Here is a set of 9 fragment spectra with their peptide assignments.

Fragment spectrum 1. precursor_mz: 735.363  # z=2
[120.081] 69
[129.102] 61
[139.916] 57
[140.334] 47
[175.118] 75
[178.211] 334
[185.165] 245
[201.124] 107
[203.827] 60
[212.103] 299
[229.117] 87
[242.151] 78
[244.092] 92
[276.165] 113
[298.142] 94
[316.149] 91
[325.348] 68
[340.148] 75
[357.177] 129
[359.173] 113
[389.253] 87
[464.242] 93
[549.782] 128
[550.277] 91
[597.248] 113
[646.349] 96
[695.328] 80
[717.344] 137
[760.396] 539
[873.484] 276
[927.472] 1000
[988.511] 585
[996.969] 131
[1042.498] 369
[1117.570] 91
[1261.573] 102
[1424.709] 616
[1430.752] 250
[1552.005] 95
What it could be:
#1 [-17.0265]-QEIQDLNQELTR	very high, 99%
Fragment assignments: 988.511 -> y8 | 760.396 -> y6 | 873.484 -> y7 | 357.177 -> int. IQD | 549.782 -> y9-H2O++ | 276.165 -> y2 | 597.248 -> b5 | 646.349 -> y5 | 550.277 -> y9-NH3++ | 389.253 -> y3 | 175.118 -> y1

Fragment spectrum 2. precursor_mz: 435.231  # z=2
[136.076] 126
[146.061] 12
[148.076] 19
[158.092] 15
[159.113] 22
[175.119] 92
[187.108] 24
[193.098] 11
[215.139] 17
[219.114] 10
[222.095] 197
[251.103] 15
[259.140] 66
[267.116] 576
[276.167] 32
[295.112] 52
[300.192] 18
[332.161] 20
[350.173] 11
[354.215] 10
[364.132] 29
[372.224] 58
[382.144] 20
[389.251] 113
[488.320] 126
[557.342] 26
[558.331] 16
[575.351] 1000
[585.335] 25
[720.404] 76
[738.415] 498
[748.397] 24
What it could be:
#1 MYSVLTR	very high, 99%
Fragment assignments: 575.351 -> y5 | 267.116 -> a2 | 738.415 -> y6 | 488.320 -> y4 | 136.076 -> Imm-Y | 389.251 -> y3 | 175.119 -> y1 | 720.404 -> y6-H2O | 259.140 -> y2-NH3 | 372.224 -> y3-NH3 | 295.112 -> b2 | 276.167 -> y2 | 364.132 -> b3-H2O | 557.342 -> y5-H2O | 187.108 -> int. SV | 159.113 -> int. SV-CO | 382.144 -> b3 | 332.161 -> int. YSV-H2O | 300.192 -> int. SVL | 215.139 -> int. LT | 558.331 -> y5-NH3 | 158.092 -> y1-NH3 | 251.103 -> int. YS | 350.173 -> int. YSV

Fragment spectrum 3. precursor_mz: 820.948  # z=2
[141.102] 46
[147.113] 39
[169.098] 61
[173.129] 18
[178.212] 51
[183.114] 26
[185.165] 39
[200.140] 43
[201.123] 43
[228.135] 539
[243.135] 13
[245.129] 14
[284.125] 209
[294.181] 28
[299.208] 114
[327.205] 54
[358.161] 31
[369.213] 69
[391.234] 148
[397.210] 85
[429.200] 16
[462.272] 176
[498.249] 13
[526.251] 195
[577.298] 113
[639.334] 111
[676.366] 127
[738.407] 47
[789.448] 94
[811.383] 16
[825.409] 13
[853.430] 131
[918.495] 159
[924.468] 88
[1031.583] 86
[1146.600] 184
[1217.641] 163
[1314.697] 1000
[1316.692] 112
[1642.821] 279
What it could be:
#1 GGLVPADIEIVDAPFK	very high, 99%
Fragment assignments: 1314.697 -> y12 | 228.135 -> b3 | 284.125 -> int. PAD | 526.251 -> int. PADIE | 1146.600 -> y10 | 462.272 -> y4 | 1217.641 -> y11 | 918.495 -> y8 | 391.234 -> y3 | 676.366 -> y6 | 299.208 -> a4 | 577.298 -> y5 | 639.334 -> int. PADIEI | 789.448 -> y7 | 1031.583 -> y9 | 397.210 -> int. PADI | 169.098 -> int. PA | 327.205 -> b4 | 141.102 -> int. PA-CO | 200.140 -> a3 | 147.113 -> y1 | 358.161 -> int. DIE | 294.181 -> y2 | 429.200 -> int. ADIE | 245.129 -> int. PF | 243.135 -> int. IE

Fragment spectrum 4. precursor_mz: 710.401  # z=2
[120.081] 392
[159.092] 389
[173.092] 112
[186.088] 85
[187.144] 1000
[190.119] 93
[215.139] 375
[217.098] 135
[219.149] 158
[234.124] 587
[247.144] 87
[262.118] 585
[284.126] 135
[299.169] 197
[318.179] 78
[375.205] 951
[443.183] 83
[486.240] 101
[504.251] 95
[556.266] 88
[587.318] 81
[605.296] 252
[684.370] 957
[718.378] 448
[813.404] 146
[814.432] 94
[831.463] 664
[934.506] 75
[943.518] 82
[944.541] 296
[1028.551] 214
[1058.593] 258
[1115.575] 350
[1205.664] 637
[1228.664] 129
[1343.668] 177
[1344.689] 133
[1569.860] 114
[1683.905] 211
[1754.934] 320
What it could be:
#1 TIFNIILTEPMK	very high, 99%
Fragment assignments: 187.144 -> a2 | 375.205 -> y3 | 831.463 -> y7 | 1205.664 -> y10 | 234.124 -> int. FN-CO | 262.118 -> int. FN | 718.378 -> y6 | 120.081 -> Imm-F | 215.139 -> b2 | 944.541 -> y8 | 1058.593 -> y9 | 605.296 -> y5 | 1028.551 -> b9-NH3 | 486.240 -> y4-H2O | 504.251 -> y4 | 814.432 -> y7-NH3

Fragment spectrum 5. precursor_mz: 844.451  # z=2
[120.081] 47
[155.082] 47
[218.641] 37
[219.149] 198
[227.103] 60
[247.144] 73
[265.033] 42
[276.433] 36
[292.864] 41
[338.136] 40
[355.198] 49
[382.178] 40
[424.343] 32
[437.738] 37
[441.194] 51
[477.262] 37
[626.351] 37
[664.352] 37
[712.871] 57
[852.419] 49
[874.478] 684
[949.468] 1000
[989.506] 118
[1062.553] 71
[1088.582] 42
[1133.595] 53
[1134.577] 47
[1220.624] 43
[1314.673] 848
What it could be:
#1 ISGPLSAIPGMDTSTLK	high, 90%
Fragment assignments: 949.468 -> y9 | 1062.553 -> y10 | 1133.595 -> y11 | 355.198 -> b4 | 852.419 -> y8 | 1220.624 -> y12 | 626.351 -> b7 | 664.352 -> y6

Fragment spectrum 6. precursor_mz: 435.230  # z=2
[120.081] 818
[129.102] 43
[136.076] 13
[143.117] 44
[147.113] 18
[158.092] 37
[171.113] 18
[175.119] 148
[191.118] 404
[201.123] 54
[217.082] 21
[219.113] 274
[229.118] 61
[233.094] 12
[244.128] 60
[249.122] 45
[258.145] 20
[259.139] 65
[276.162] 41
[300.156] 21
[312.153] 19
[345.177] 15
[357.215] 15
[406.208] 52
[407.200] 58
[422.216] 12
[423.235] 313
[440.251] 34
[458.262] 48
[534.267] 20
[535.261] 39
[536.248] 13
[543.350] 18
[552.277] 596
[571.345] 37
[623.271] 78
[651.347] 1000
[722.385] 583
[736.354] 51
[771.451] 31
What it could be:
#1 FAVEFTR	very high, 99%
Fragment assignments: 651.347 -> y5 | 120.081 -> Imm-F | 552.277 -> y4 | 722.385 -> y6 | 191.118 -> a2 | 423.235 -> y3 | 219.113 -> b2 | 175.119 -> y1 | 259.139 -> y2-NH3 | 229.118 -> int. VE | 201.123 -> int. VE-CO | 406.208 -> y3-NH3 | 249.122 -> int. FT | 143.117 -> int. AV-CO | 158.092 -> y1-NH3 | 300.156 -> int. AVE | 534.267 -> y4-H2O | 171.113 -> int. AV

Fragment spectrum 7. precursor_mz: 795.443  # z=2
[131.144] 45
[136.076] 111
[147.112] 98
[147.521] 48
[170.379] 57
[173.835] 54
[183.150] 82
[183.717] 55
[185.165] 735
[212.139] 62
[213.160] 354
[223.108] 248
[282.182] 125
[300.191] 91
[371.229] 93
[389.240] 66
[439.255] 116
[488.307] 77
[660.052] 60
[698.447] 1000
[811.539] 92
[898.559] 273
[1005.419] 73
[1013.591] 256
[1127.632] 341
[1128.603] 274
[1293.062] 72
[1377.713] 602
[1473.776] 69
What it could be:
#1 VISYNDSLPLVELK	very high, 99%
Fragment assignments: 698.447 -> y6 | 185.165 -> a2 | 1377.713 -> y12 | 213.160 -> b2 | 1127.632 -> y10 | 898.559 -> y8 | 1013.591 -> y9 | 282.182 -> b3-H2O | 439.255 -> int. PLVE | 136.076 -> Imm-Y | 147.112 -> y1 | 371.229 -> y3-H2O | 811.539 -> y7 | 300.191 -> b3 | 488.307 -> y4 | 1473.776 -> y13-NH3 | 389.240 -> y3

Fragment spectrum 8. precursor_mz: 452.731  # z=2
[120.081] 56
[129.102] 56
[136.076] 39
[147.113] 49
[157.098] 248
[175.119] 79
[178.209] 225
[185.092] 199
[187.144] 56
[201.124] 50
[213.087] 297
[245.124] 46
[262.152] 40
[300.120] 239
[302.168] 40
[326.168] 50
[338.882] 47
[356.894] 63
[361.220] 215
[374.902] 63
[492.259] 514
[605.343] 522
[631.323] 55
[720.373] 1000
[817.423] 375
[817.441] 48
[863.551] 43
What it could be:
#1 SPDLMVSR	very high, 99%
Fragment assignments: 720.373 -> y6 | 605.343 -> y5 | 492.259 -> y4 | 817.423 -> y7 | 213.087 -> int. PD | 157.098 -> a2 | 300.120 -> b3 | 361.220 -> y3 | 185.092 -> b2 | 175.119 -> y1 | 326.168 -> int. PDL | 245.124 -> y2-NH3 | 262.152 -> y2

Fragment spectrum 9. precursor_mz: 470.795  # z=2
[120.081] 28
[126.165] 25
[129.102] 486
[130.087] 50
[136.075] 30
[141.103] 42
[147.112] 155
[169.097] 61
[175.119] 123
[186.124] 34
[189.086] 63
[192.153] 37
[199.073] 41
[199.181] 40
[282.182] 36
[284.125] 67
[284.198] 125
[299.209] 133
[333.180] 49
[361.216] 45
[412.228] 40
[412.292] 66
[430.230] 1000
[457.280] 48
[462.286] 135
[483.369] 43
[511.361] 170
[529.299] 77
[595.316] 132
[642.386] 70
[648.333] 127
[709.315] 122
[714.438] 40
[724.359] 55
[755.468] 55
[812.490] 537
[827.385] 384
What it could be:
#1 KGILVPGEK	very high, 99%
Fragment assignments: 430.230 -> y4 | 812.490 -> y8 | 129.102 -> y1-H2O | 511.361 -> b5 | 147.112 -> y1 | 462.286 -> precursor-NH3++ | 299.209 -> b3 | 284.198 -> int. GIL | 529.299 -> y5 | 642.386 -> y6 | 284.125 -> int. PGE | 412.292 -> b4 | 169.097 -> b2-NH3 | 755.468 -> y7 | 130.087 -> y1-NH3 | 333.180 -> y3 | 483.369 -> a5 | 282.182 -> b3-NH3 | 186.124 -> b2

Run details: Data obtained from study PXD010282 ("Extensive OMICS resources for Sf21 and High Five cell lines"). The study covers Spodoptera frugiperda and Trichoplusia ni. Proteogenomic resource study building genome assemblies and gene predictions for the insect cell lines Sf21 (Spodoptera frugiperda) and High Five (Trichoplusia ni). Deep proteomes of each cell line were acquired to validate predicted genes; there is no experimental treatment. Proteolysis: trypsin. Charge deconvolution was applied to those fragments whose charge was readable.